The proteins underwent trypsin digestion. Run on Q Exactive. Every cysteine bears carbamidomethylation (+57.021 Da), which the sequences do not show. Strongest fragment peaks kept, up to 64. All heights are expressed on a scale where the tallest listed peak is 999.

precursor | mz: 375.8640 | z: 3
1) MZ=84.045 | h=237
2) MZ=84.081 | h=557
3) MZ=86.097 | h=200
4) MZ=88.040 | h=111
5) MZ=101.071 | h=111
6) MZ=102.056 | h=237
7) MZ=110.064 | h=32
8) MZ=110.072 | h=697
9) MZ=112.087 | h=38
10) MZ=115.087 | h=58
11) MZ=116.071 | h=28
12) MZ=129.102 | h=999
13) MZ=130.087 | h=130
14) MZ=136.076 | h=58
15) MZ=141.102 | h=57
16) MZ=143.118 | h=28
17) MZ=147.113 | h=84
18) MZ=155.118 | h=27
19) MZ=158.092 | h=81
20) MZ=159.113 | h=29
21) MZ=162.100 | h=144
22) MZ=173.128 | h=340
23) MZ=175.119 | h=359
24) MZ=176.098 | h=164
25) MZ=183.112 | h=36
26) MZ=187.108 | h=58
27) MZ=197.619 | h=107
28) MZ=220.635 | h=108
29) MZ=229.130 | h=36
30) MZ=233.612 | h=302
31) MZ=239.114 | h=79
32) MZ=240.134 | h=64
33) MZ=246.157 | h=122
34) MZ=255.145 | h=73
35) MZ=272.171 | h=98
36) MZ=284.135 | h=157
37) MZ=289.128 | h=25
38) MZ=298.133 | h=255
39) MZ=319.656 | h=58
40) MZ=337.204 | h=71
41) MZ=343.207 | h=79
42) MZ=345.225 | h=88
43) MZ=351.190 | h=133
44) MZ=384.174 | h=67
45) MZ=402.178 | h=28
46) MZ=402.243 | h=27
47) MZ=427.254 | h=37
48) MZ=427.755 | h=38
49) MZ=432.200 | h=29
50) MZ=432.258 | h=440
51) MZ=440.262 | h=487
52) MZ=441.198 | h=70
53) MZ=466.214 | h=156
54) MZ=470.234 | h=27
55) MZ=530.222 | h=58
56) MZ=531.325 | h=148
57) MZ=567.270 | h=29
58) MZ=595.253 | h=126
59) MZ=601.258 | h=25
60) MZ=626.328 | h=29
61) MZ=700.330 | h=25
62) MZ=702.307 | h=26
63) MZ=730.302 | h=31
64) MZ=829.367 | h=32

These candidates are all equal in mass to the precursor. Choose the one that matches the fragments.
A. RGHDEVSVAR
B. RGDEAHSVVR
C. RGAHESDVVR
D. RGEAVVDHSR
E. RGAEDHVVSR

RGHDEVSVAR, listed as A.

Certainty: 99%
Fragment matches:
- 84.045: E-H2O immonium
- 88.040: D immonium
- 102.056: E immonium
- 110.072: H immonium
- 112.087: R-NH3 immonium
- 158.092: y1-NH3+
- 175.119: y1+
- 176.098: b3++
- 229.130: y2-NH3+
- 233.612: b4++
- 246.157: y2+
- 289.128: b5-H2O++
- 298.133: b5++
- 345.225: y3+
- 351.190: b3+
- 432.200: b8-NH3++
- 432.258: y4+
- 466.214: b4+
- 531.325: y5+
- 595.253: b5+